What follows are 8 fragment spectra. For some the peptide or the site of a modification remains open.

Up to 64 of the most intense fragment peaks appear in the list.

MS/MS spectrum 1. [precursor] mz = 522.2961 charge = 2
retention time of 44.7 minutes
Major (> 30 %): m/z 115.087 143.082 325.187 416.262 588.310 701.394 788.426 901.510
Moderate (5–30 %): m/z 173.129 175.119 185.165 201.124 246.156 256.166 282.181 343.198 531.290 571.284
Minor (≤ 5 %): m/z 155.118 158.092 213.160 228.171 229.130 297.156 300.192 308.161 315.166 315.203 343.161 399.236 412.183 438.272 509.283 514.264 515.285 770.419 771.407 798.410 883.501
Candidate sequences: {"[+43.0058]-VLSIGDGIAR": "90%"}
Precursor error: +0.5 ppm
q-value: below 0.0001
Order not fixed by the main ion series: G7-I8
Fragment annotation:
588.310	y6
788.426	y8
143.082	b1
416.262	y4
115.087	a1
325.187	b3-18
901.510	y9
701.394	y7
256.166	b2
175.119	y1
173.129	LS-28 internal
531.290	y5
201.124	LS internal
343.198	b3
246.156	y2
571.284	y6-17
229.130	y2-17
770.419	y8-18
883.501	y9-18
438.272	b4-18
158.092	y1-17
343.161	IGDG internal
228.171	a2
315.203	a3
771.407	y8-17
399.236	y4-17
514.264	y5-17

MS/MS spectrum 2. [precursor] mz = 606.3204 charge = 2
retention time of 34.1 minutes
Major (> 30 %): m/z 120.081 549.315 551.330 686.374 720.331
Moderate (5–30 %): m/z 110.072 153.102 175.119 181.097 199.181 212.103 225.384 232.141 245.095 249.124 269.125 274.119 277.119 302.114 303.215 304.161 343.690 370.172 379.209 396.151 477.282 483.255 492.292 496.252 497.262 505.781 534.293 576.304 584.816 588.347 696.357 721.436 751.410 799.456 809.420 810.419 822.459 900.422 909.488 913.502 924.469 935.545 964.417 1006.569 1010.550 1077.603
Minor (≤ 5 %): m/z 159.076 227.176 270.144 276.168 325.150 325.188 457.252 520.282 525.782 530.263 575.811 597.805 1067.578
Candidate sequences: {"[+43.0058]-TGPNLHGLFGR": "85%", "none of these": "15%"}
Precursor error: +4.6 ppm
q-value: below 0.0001
Order not fixed by the main ion series: none
Fragment annotation:
686.374	y6
549.315	y5
120.081	immonium F
799.456	y7
212.103	PN internal
534.293	y10^2+
505.781	y9^2+
175.119	y1
913.502	y8
379.209	y3
110.072	immonium H
269.125	GPN internal
232.141	y2
497.262	y9-17^2+
343.690	y6^2+
492.292	y4
396.151	b4-17
1010.550	y9
1067.578	y10
597.805	parent-17^2+
325.188	PNL internal
457.252	y8^2+
525.782	y10-17^2+

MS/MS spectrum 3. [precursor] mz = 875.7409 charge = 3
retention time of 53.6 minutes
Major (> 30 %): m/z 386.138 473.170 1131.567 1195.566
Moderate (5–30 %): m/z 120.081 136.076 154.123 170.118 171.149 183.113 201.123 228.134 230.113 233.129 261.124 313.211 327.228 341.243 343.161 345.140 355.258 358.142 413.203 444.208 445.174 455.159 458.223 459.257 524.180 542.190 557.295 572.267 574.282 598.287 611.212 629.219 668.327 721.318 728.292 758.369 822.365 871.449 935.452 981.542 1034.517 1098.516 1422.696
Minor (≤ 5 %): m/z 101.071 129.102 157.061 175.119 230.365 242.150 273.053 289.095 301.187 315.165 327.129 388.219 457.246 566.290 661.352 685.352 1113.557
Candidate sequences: {"C[+39.9949]ELSSSVQTDINLPYLTM[+15.9949]DASGPK": "75%", "none of these": "25%"}
Fragment annotation:
1195.566	y11
1131.567	y11-64
473.170	b4
386.138	b3
822.365	y8
598.287	y11^2+
871.449	y9-64
228.134	VQ internal
201.123	LS internal
261.124	PY internal
758.369	y8-64
445.174	a4
1034.517	y10-64
728.292	b7-18
542.190	b5-18
233.129	PY-28 internal
455.159	b4-18
721.318	y7
444.208	VQTD internal
935.452	y9
629.219	b6-18
459.257	y5
345.140	QTD internal
358.142	a3
136.076	immonium Y
574.282	y6
1098.516	y10
458.223	QTDI internal
343.161	DIN internal
183.113	LS-18 internal
230.113	QT internal
1422.696	y13
388.219	y4
301.187	y3
129.102	y1-18
315.165	SVQ internal
566.290	y11-64^2+
101.071	immonium Q
273.053	b2
327.129	QTD-18 internal

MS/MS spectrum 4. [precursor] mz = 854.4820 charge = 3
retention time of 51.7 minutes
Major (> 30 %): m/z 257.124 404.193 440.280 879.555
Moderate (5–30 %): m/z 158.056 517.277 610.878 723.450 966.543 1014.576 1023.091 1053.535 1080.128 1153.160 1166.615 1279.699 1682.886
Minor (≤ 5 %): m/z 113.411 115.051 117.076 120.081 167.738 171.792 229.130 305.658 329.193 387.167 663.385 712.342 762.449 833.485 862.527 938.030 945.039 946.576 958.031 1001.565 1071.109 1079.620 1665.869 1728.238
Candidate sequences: {"[+43.0058]-NVFIIGATNRPDIIDPAILRPGR": "40%", "none of these": "60%"}
Fragment annotation:
440.280	y8^2+
257.124	b2
404.193	b3
879.555	y8
1682.886	b15
158.056	b1
1023.091	y19^2+
966.543	y18^2+
1153.160	y21^2+
517.277	b4
610.878	y11^2+
1014.576	y19-17^2+
329.193	y3
958.031	y18-17^2+
120.081	immonium F
1665.869	b15-17
938.030	y17^2+
1071.109	y20-17^2+
1079.620	y20^2+
229.130	a2
862.527	y8-17
387.167	b3-17

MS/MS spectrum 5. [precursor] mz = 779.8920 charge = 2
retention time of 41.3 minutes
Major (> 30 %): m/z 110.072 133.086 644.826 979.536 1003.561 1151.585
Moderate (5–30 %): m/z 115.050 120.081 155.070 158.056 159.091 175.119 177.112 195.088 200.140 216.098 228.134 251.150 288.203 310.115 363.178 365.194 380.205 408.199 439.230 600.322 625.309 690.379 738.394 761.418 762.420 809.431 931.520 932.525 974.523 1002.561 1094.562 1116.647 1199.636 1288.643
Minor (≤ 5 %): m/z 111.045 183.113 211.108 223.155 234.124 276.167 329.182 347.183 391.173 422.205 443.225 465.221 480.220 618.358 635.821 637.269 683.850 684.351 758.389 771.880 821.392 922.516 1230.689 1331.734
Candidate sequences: {"[+43.0058]-NLHGDGIALWYTR": "85%", "none of these": "15%"}
Precursor error: +0.4 ppm
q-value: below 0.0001
Order not fixed by the main ion series: none
Fragment annotation:
1151.585	y10
110.072	immonium H
979.536	y8
644.826	y11^2+
158.056	b1
809.431	y6
1094.562	y9
1288.643	y11
175.119	y1
408.199	b3
625.309	y4
195.088	HG internal
439.230	y3
380.205	a3
738.394	y5
251.150	LH internal
310.115	HGD internal
159.091	immonium W
635.821	y11-18^2+
276.167	y2
391.173	b3-17
465.221	b4
821.392	b8
922.516	y7
223.155	LH-28 internal
637.269	b6
422.205	y3-17

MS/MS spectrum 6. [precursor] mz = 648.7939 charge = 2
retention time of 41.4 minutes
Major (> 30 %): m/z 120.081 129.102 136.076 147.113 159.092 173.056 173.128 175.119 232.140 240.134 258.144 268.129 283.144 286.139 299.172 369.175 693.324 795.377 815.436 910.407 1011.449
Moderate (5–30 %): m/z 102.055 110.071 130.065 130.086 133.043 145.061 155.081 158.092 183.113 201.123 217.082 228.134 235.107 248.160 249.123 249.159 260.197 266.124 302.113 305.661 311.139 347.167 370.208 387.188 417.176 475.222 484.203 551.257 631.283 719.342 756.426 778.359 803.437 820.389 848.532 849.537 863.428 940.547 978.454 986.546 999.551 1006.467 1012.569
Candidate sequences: {"[+27.9949]-GTVTDFPGFDGR": "90%"}
Precursor error: -3.8 ppm
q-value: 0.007
Order not fixed by the main ion series: G1-V3, F6-P7, G8-F9
Fragment annotation:
120.081	immonium F
795.377	y7
286.139	b3
232.140	y2
1011.449	y9
369.175	b4-18
258.144	a3
268.129	b3-18
910.407	y8
173.128	TV-28 internal
173.056	DG internal
175.119	y1
145.061	DG-28 internal
484.203	b5-18
551.257	y5
387.188	b4
183.113	TV-18 internal
201.123	TV internal
217.082	TD internal
417.176	DFPG internal
347.167	y3
155.081	PG internal
158.092	y1-17

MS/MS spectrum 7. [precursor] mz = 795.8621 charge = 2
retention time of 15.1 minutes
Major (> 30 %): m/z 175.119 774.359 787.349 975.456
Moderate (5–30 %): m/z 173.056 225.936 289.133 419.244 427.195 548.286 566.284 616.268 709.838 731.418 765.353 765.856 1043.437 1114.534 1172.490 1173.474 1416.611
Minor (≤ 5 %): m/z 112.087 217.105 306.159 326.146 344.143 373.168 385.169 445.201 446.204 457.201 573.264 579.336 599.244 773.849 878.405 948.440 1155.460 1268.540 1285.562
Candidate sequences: {"[+43.0058]-ETGERPSNEEIMR": "90%"}
Precursor error: -0.5 ppm
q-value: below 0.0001
Order not fixed by the main ion series: T2-E4, S7-E9
Fragment annotation:
787.349	parent-17^2+
975.456	y8
175.119	y1
709.838	y12^2+
1172.490	b10
289.133	y2-17
419.244	y3
1043.437	b9
566.284	y9^2+
548.286	y4
1416.611	b12
616.268	b5
173.056	b1
1114.534	y9-17
1285.562	b11
1155.460	b10-17
599.244	b5-17
306.159	y2
1268.540	b11-17
878.405	y7
112.087	immonium R-17

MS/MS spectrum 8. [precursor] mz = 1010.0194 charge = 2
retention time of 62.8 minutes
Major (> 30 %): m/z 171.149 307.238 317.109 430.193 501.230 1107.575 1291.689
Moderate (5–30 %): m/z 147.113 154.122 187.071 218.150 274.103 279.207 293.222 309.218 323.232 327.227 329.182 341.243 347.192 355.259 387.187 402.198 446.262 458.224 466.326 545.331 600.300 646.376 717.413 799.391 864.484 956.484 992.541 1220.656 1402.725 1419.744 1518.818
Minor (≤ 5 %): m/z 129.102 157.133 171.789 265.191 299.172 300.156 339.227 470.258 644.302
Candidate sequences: {"[+43.0058]-SGELAVQALDQFATVVEAK": "90%"}
Precursor error: -3.9 ppm
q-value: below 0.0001
Order not fixed by the main ion series: S1-E3
Fragment annotation:
430.193	b4
501.230	b5
317.109	b3
1291.689	y12
1107.575	y10
1220.656	y11
600.300	b6
799.391	b8
446.262	y4
329.182	y3-18
717.413	y7
1518.818	y14
1419.744	y13
347.192	y3
218.150	y2
646.376	y6
1402.725	y13-17
992.541	y9
545.331	y5
864.484	y8
402.198	a4
187.071	GE internal
147.113	y1
300.156	GEL internal
299.172	AVQ internal
129.102	y1-18

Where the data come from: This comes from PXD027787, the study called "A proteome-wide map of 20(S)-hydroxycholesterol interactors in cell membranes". The sample was sourced from Mus musculus. Conditions of this sample: strain: NIH3T3; material: cell lysate; extract: biotinylated 20(S)-hydroxycholesterol probe pulldown. The proteins underwent trypsin digestion. Fragmented using HCD.